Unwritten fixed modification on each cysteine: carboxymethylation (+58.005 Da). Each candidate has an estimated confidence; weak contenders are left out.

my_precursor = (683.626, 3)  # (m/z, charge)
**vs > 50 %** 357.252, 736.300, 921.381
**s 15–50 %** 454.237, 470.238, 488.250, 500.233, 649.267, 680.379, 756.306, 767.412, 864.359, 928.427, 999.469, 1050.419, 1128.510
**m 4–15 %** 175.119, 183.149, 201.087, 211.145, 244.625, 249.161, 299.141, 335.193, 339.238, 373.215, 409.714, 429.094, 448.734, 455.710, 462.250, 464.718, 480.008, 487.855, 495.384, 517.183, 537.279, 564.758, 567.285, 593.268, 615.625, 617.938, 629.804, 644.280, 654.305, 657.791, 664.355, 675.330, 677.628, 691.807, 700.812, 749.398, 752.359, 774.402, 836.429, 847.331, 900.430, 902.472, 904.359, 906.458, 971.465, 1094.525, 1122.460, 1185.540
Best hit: RPSEPLSCAEGQSCPSER, secure, 99%
Modified residues: only the fixed ones
Bonds covered: 11 of 17
Stretches of unproven order: R1-E4, P5-L6, P15-E17
Identified fragments: {"y1": 175.119, "int. PL-CO": 183.149, "int. AE": 201.087, "int. PL": 211.145, "y4^2": 244.625, "b8-H2O^2": 455.710, "b8^2": 464.718, "b4": 470.238, "y4": 488.250, "b9^2": 500.233, "b10^2": 564.758, "b11^2": 593.268, "y5": 649.267, "precursor-H2O^3": 677.628, "b6": 680.379, "b13-H2O^2": 691.807, "b13^2": 700.812, "y6": 736.300, "b7-H2O": 749.398, "b7": 767.412, "y7-NH3": 847.331, "y7": 864.359, "a8": 900.430, "y8-NH3": 904.359, "y8": 921.381, "b8": 928.427, "a9": 971.465, "b9": 999.469, "y9": 1050.419, "b10": 1128.510, "b11": 1185.540}

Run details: Derived from Sus scrofa. Sample details: material: vocal fold; treatment: native (not decellularized). The enzyme used for digestion was trypsin. Mass spectrometer: Orbitrap Fusion.